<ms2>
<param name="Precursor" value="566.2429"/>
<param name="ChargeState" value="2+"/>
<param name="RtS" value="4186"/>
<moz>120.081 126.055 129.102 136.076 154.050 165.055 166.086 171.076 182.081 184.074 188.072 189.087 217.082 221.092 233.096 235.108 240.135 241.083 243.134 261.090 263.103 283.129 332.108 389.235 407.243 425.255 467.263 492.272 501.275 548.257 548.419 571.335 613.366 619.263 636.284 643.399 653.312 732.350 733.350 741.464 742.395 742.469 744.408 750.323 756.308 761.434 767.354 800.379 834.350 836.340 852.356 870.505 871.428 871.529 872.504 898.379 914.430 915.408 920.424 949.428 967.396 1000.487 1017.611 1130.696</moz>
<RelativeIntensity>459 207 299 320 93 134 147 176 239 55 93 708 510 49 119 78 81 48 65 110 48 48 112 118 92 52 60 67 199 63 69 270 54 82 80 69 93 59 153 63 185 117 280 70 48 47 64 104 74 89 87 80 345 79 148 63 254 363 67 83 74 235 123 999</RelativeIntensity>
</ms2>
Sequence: SEDFNKMNF (confidence 99%)
Formula: C49H70N12O17S; Calculated monoisotopic mass: 1130.4703 Da; Explained intensity: 29%; Bonds covered: 5 of 8; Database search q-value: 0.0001; Taxon: Homo sapiens; Residues whose order the peaks leave open: S1-E2, N5-M7
Ions assigned: [(189.087, "a2"), (217.082, "b2"), (120.081, "imm F"), (915.408, "y7"), (166.086, "y1"), (332.108, "b3"), (800.379, "y6"), (653.312, "y5"), (852.356, "b7"), (636.284, "y5-NH3"), (834.350, "b7-H2O"), (898.379, "y7-NH3"), (263.103, "y2-NH3")]

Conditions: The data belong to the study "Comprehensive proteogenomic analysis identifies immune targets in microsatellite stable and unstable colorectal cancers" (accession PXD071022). Sample from Homo sapiens. Recorded for this sample: material: primary tumor tissue (sigmoid colon); clinical group: colon adenocarcinoma; extract: HLA class I peptides (W6/32 immunoprecipitation). The peptides went into the measurement without being digested by a protease. Acquisition was done on Orbitrap Ascend.